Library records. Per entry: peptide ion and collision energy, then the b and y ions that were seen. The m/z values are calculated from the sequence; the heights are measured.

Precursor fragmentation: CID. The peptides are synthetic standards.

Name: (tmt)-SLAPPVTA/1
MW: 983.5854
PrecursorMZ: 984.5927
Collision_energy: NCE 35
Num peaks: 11
317.2022 8 b1
387.2238 3 y4
430.2863 29 b2
484.2766 97 y5
501.3234 100 b3
555.3137 4 y6
598.3762 8 b4
668.3978 1 y7
695.4290 1 b5
794.4974 41 b6
895.5450 42 b7

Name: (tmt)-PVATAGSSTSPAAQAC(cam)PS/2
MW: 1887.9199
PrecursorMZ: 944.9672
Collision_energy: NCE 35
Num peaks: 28
363.1333 20 y3
426.2914 14 b2
434.1704 6 y4
497.3285 6 b3
562.2290 12 y5
598.3762 9 b4
633.2661 10 y6
669.4133 16 b5
704.3032 1 y7
726.4348 13 b6
801.3560 78 y8
813.4668 28 b7
888.3880 30 y9
900.4988 22 b8
989.4357 5 y10
1001.5465 24 b9
1076.4677 13 y11
1088.5785 100 b10
1163.4998 3 y12
1220.5212 8 y13
1256.6685 32 b12
1291.5583 3 y14
1327.7056 45 b13
1392.6060 6 y15
1455.7640 23 b14
1463.6431 5 y16
1526.8011 37 b15
1686.8319 57 b16

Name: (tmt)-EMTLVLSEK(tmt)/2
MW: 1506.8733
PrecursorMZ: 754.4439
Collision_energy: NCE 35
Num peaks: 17
359.2128 31 b1
376.2757 39 y1
490.2533 26 b2
505.3183 21 y2
575.3412 1 y8++
591.3010 37 b3
592.3503 81 y3
704.3850 63 b4
705.4344 100 y4
803.4534 82 b5
804.5028 72 y5
916.5375 52 b6
917.5869 44 y6
1003.5695 16 b7
1018.6346 34 y7
1132.6122 15 b8
1149.6750 34 y8

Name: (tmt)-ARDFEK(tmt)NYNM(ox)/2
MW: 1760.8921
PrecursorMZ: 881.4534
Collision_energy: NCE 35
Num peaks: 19
301.2073 2 b1
457.3084 6 b2
557.2025 1 y4
572.3354 31 b3
595.7893 5 y7++
603.3558 10 b6++
660.3773 17 b7++
719.4038 5 b4
731.3533 3 y9++
741.9089 24 b8++
798.9304 100 b9++
848.4464 68 b5
914.4603 12 y5
1043.5029 1 y6
1190.5713 21 y7
1205.7042 2 b6
1305.5983 4 y8
1319.7472 1 b7
1482.8105 3 b8

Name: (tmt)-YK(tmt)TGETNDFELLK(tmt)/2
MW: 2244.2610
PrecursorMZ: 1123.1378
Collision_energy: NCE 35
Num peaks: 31
376.2757 39 y1
393.2336 4 b1
489.3598 20 y2
497.2946 2 y6++
602.4438 22 y3
604.8398 2 y8++
626.8505 4 b7++
684.3640 15 b8++
697.8719 4 y10++
731.4865 7 y4
748.3957 11 y11++
750.4915 2 b2
757.8982 4 b9++
822.4195 7 b10++
851.5391 17 b3
878.5549 100 y5
908.5605 20 b4
927.0247 13 y12++
935.5035 22 b12++
993.5818 15 y6
1037.6031 57 b5
1107.6248 17 y7
1208.6724 20 y8
1252.6937 11 b7
1367.7207 78 b8
1394.7365 11 y10
1495.7842 20 y11
1514.7892 20 b9
1643.8317 30 b10
1756.9158 24 b11
1869.9999 43 b12

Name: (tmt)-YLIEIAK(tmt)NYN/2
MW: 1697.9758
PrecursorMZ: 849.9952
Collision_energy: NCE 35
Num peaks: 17
393.2336 27 b1
506.3176 41 b2
619.4017 43 b3
645.4153 52 b7++
653.8820 5 y9++
702.4368 52 b8++
748.4443 59 b4
767.4249 22 y4
783.9684 100 b9++
838.4620 21 y5
861.5283 20 b5
932.5654 21 b6
951.5461 26 y6
1080.5887 29 y7
1193.6727 21 y8
1289.8234 8 b7
1306.7568 11 y9

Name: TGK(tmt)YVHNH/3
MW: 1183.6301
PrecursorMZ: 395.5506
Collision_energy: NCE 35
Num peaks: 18
156.0768 25 y1
159.0764 9 b2
204.0929 9 y3++
253.6271 13 y4++
258.6708 35 b3++
270.1197 21 y2
335.1588 33 y5++
340.2025 25 b4++
407.1786 88 y3
458.2661 15 b6++
506.2470 55 y4
513.7878 44 y6++
515.2876 49 b7++
516.3343 100 b3
542.2985 12 y7++
669.3104 23 y5
679.3976 9 b4
778.4661 5 b5